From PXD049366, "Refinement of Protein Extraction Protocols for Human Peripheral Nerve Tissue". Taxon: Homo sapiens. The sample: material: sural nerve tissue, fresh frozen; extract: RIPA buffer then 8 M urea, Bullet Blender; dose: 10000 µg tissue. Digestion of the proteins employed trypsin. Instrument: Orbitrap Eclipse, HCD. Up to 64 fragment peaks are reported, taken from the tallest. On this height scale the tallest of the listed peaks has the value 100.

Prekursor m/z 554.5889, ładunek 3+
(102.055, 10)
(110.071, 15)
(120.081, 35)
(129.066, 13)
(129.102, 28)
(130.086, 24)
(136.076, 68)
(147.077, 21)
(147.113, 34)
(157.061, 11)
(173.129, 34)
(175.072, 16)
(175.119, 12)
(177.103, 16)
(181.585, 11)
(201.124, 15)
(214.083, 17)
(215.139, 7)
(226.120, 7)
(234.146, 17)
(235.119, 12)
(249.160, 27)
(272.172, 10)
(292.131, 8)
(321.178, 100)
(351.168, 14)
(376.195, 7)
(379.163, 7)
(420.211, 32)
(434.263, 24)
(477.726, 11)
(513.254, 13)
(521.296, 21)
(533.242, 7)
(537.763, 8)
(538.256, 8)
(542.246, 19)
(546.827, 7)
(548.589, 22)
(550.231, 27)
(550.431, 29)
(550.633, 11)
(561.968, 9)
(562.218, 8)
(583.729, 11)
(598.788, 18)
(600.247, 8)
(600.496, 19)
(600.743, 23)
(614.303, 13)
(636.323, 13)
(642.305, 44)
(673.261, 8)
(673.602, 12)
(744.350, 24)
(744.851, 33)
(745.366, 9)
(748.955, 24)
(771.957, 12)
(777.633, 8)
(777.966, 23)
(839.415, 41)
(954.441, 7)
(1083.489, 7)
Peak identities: immonium E = 102.06 | immonium H = 110.07 | immonium F = 120.08 | a2 = 147.08 | b2-18 = 157.06 | b2 = 175.07 | y1 = 175.12 | b3-18 = 214.08 | internal-SGF = 292.13 | a4 = 351.17 | y3 = 376.20 | b4 = 379.16 | y7^2 = 420.21 | y8^2 = 477.73 | y4 = 513.25 | y9-18^2 = 533.24 | y9^2 = 542.25 | precursor-18^3 = 548.59 | y10^2 = 598.79 | y5 = 614.30 | y11^2 = 642.31 | y13^2 = 744.35 | y13^2+i = 744.85 | y7 = 839.42 | y8 = 954.44 | y9 = 1083.49
ID: SSGFSLEDPQTHSNR, very high
Modified residues: none; Chemical formula: C68H104N22O27; Intensity explained: 38%; Cleavages seen: 10 of 14; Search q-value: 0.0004; Protein's organism: Homo sapiens; Specificity: one end was not made by the enzyme